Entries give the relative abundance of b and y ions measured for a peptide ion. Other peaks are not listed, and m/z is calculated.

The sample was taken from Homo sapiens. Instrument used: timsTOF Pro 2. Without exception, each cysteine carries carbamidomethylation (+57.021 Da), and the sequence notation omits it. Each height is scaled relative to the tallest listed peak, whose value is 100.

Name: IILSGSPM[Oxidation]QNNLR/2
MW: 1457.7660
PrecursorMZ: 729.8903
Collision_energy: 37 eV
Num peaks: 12
340.2595 100 b3
402.2459 64 y3
516.2889 32 y4
571.3450 84 b6
644.3475 60 y5
791.3829 85 y6
888.4356 90 y7
975.4677 43 y8
1032.4891 58 y9
1057.5347 49 b10
1119.5211 52 y10
1232.6052 67 y11

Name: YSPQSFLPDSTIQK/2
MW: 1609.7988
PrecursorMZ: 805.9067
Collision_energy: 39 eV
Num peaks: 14
388.2554 43 y3
476.2140 44 b4
489.3031 46 y4
563.2460 66 b5
576.3351 47 y5
691.3621 43 y6
710.3144 100 b6
788.4149 64 y7
823.3985 23 b7
901.4989 48 y8
1035.4781 25 b9
1048.5674 57 y9
1122.5103 23 b10
1135.5994 22 y10

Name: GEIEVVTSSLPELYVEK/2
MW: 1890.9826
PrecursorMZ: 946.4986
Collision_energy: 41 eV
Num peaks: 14
276.1554 38 y2
429.1980 16 b4
528.2664 100 b5
538.2872 31 y4
627.3348 42 b6
728.3825 26 b7
780.4138 40 y6
877.4666 37 y7
902.4465 26 b9
1015.5306 42 b10
1077.5826 39 y9
1164.6146 33 y10
1364.7308 33 y12
1463.7992 18 y13

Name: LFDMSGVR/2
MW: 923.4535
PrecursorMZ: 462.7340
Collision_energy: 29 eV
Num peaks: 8
261.1598 34 b2
274.1874 26 y2
331.2088 16 y3
376.1867 21 b3
418.2408 31 y4
549.2814 20 y5
664.3083 100 y6
811.3767 22 y7

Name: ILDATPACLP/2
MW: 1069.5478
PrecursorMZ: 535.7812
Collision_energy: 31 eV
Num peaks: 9
227.1754 100 b2
229.1547 37 y2
413.2395 97 b4
460.2224 44 y4
514.2872 50 b5
557.2752 58 y5
682.3770 28 b7
842.4077 27 b8
955.4918 35 b9

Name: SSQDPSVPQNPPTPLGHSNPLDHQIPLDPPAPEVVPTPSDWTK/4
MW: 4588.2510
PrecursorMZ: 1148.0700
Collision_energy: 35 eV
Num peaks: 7
678.3457 76 y12^2
701.3101 71 b7
810.9171 100 y15^2
868.4305 78 y16^2
931.4520 80 y8
1030.5204 56 y9
1355.6842 62 y12

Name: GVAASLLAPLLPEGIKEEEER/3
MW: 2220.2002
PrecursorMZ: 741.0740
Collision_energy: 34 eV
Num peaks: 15
228.1343 83 b3
299.1714 52 b4
386.2034 51 b5
499.2875 51 b6
608.2962 78 y10^2
612.3715 64 b7
683.4086 42 b8
769.9067 68 y13^2
805.4252 60 y14^2
861.9673 48 y15^2
918.5093 37 y16^2
962.0253 100 y17^2
997.5439 55 y18^2
1033.0624 18 y19^2
1215.5852 20 y10

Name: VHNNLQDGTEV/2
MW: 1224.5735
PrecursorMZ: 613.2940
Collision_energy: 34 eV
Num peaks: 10
465.2205 65 b4
520.2249 66 y5
578.3045 100 b5
648.2835 52 y6
706.3631 72 b6
821.3900 28 b7
878.4115 79 b8
979.4592 34 b9
989.4534 68 y9
1108.5018 27 b10

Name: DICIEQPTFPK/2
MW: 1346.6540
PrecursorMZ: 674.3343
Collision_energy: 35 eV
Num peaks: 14
229.1183 41 b2
244.1656 31 y2
389.1489 79 b3
391.2340 44 y3
492.2816 42 y4
502.2330 26 b4
589.3344 100 y5
631.2756 29 b5
717.3930 23 y6
759.3342 57 b6
846.4356 54 y7
959.5197 36 y8
1104.5031 30 b9
1119.5503 43 y9

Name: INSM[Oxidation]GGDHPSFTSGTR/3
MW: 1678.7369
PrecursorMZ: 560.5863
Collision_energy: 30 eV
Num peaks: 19
228.1343 34 b2
315.1663 33 b3
333.1881 34 y3
420.2201 34 y4
426.7141 94 y8^2
462.2017 42 b4
495.2436 100 y9^2
521.2678 83 y5
581.2678 43 y11^2
609.7785 39 y12^2
668.3362 39 y6
683.2962 46 y13^2
726.8123 98 y14^2
755.3682 34 y7
783.8337 91 y15^2
828.3305 28 b8
852.4210 16 y8
925.3832 31 b9
989.4799 37 y9

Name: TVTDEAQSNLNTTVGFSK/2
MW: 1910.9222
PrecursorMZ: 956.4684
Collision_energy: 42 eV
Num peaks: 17
381.2133 52 y3
417.1980 49 b4
438.2347 100 y4
537.3031 28 y5
546.2406 63 b5
617.2777 30 b6
638.3508 33 y6
739.3985 26 y7
745.3363 26 b7
832.3683 25 b8
853.4414 28 y8
966.5255 8 y9
1059.4952 23 b10
1080.5684 30 y10
1167.6005 39 y11
1295.6591 10 y12
1366.6962 18 y13

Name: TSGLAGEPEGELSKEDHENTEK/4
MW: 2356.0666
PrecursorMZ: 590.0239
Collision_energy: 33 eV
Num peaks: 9
487.2511 100 b6
729.8390 54 y12^2
757.3475 47 y6
758.3497 56 y13^2
822.8710 50 y14^2
871.3974 38 y15^2
964.4294 32 y17^2
1129.5120 36 y9
1216.5441 4 y10

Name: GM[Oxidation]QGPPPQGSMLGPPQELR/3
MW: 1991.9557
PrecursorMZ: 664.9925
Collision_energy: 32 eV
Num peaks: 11
370.2085 27 y6^2
487.1970 35 b5
584.2497 30 b6
642.3569 65 y5
739.4097 34 y6
796.4312 100 y7
802.4167 45 y15^2
809.3610 30 b8
909.5153 24 y8
953.4146 21 b10
1184.6093 13 y11